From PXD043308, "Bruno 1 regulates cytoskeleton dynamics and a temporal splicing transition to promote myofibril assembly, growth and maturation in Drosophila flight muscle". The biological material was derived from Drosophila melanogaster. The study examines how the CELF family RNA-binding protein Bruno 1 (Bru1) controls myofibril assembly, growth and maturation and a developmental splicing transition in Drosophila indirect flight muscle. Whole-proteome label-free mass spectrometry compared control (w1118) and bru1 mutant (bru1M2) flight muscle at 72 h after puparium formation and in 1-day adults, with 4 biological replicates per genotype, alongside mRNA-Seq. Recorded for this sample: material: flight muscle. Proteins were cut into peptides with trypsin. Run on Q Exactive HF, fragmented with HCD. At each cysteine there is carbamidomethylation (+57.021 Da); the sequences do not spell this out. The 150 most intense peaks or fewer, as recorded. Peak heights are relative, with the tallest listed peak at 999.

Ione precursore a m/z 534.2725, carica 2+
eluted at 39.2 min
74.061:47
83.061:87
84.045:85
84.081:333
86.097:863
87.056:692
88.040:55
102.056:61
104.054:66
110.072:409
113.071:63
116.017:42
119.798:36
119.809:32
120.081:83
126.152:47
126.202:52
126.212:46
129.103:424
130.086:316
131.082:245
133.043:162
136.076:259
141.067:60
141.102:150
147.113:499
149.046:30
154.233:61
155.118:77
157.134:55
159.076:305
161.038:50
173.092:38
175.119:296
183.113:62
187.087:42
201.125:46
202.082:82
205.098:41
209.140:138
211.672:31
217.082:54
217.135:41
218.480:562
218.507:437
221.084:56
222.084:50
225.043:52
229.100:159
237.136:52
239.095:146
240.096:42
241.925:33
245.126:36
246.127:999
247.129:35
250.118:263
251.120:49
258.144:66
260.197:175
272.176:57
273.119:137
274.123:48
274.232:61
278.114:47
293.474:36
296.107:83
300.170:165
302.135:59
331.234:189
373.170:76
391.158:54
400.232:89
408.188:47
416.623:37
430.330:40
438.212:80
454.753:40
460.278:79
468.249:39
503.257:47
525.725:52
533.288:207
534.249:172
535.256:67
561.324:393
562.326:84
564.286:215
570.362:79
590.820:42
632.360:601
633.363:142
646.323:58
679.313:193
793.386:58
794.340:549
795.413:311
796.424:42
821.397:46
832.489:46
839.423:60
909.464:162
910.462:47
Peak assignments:
y1 +K	147.113
y2 +L	260.197
y3 +A	331.234
y4 +E	460.278
y5 +T	561.324
y6 +A	632.360
y8 +NY	909.464
b2 +AS	159.076
b3 +N	273.119
y1-H2O	129.103
y1-NH3	130.086
b2-H2O	141.067
a2	131.082
a3	245.126
int. ATE	302.135
int. ATEA	373.170
imm(T)	74.061
imm(E-H2O)	84.045
imm(K-NH3)	84.081
imm(L/I)	86.097
imm(N)	87.056
imm(E)	102.056
imm(Y)	136.076
b3 isotope	274.123
y5 isotope	562.326
y6 isotope	633.363
y8 isotope	910.462
Putative IDs:
1. ASNYATEALK - almost certain
Modifications: none; Molecular formula: C46H74N12O17; Theoretical neutral mass: 1066.5295 Da; Precursor error: +0.9 ppm; Matched intensity: 43%; Cleavages seen: 8 of 9; Organism: Drosophila melanogaster; Neutral mass: 1066.530 Da; Order not shown by the fragments: A1-S2